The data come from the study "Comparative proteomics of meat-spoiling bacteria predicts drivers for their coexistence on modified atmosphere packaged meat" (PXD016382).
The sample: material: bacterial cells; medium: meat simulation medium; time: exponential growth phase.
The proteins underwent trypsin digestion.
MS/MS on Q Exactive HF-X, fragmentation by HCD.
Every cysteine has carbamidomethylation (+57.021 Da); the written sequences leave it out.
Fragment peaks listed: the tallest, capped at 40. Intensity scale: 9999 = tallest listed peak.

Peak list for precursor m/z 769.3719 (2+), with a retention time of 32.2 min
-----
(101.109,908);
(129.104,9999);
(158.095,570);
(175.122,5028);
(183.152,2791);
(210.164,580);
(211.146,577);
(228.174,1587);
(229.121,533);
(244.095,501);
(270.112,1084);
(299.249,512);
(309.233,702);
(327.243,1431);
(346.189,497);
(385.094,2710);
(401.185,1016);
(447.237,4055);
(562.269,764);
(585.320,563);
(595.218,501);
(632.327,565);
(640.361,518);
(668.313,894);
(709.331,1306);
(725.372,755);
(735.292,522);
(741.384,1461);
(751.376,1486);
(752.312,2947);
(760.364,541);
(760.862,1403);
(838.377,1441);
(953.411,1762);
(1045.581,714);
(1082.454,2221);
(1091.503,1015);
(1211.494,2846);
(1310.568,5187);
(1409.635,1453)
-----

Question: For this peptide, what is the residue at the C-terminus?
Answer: The residue is arginine (R).

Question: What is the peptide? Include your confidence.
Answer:
1) KVVEEDEFDTGNR (0.99)

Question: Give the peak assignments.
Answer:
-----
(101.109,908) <a1>;
(129.104,9999) <none>;
(158.095,570) <y1-17>;
(175.122,5028) <y1>;
(183.152,2791) <none>;
(210.164,580) <b2-18>;
(211.146,577) <b2-17>;
(228.174,1587) <b2>;
(229.121,533) <int(VE)>;
(244.095,501) <none>;
(270.112,1084) <none>;
(299.249,512) <a3>;
(309.233,702) <b3-18>;
(327.243,1431) <b3>;
(346.189,497) <y3>;
(385.094,2710) <none>;
(401.185,1016) <none>;
(447.237,4055) <y4>;
(562.269,764) <y5>;
(585.320,563) <none>;
(595.218,501) <none>;
(632.327,565) <none>;
(640.361,518) <none>;
(668.313,894) <none>;
(709.331,1306) <y6>;
(725.372,755) <none>;
(735.292,522) <none>;
(741.384,1461) <none>;
(751.376,1486) <none>;
(752.312,2947) <none>;
(760.364,541) <p-18(2+)>;
(760.862,1403) <p-17(2+)>;
(838.377,1441) <y7>;
(953.411,1762) <y8>;
(1045.581,714) <none>;
(1082.454,2221) <y9>;
(1091.503,1015) <b9>;
(1211.494,2846) <y10>;
(1310.568,5187) <y11>;
(1409.635,1453) <y12>
-----

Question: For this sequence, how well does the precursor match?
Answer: The expected m/z is 769.3601, making the error +15.4 ppm.

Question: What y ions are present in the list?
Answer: y1, y3, y4, y5, y6, y7, y8, y9, y10, y11 and y12.

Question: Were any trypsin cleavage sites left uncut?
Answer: Missed cleavage count: 1; located after K1.

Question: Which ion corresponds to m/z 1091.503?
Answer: Identity of m/z 1091.503: b9 - the first 9 residues (KVVEEDEFD), charge 1+.